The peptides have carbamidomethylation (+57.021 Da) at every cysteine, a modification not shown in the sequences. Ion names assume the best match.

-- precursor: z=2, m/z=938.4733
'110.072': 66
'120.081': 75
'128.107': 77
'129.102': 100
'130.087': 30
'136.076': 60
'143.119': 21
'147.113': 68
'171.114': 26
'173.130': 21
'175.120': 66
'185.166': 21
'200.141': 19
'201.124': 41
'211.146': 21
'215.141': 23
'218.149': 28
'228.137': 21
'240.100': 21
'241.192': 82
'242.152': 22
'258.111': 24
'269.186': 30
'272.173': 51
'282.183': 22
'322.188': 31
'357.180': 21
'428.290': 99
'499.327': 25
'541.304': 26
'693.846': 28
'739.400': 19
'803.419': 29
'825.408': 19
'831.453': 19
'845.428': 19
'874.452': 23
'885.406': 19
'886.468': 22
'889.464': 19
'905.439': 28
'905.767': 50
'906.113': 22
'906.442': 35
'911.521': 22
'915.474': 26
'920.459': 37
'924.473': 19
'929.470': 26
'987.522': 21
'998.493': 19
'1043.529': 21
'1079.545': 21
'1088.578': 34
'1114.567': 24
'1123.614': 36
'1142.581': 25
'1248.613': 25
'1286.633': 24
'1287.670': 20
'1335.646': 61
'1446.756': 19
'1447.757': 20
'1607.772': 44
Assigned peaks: 128.107 = a1, 129.102 = y1-H2O, 130.087 = y1-NH3, 147.113 = y1, 200.141 = y2-H2O, 201.124 = y2-NH3, 218.149 = y2, 241.192 = a2, 269.186 = b2, 282.183 = int(LAP), 428.290 = y4, 499.327 = y5, 541.304 = b5, 886.468 = y8, 929.470 = prec-H2O^2, 987.522 = y9, 1088.578 = y10, 1248.613 = y11, 1335.646 = y12, 1607.772 = y15
Candidate peptides:
1) [+42.0106]-IISNASCTTNCLAPLAK - 0.85
PTMs: acetylation on the N-terminus
Monoisotopic mass: 1874.9230 Da
Precursor mass error: +4.8 ppm
Intensity explained: 41%
Backbone bonds with an ion: 10 of 16
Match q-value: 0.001
From protein: Glyceraldehyde-3-phosphate dehydrogenase (GAPDH, P04406)
Protein's organism: Homo sapiens
Observed mass: 1874.932 Da

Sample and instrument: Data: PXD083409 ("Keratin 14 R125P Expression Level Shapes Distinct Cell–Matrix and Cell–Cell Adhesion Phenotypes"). The sample derives from Homo sapiens. The sample: material: integrin adhesion complexes from keratinocytes; time: 72 h culture; extract: DTBP-crosslinked integrin adhesion complex isolation, in-gel trypsin digestion. Digest: trypsin. The instrument was Q Exactive HF.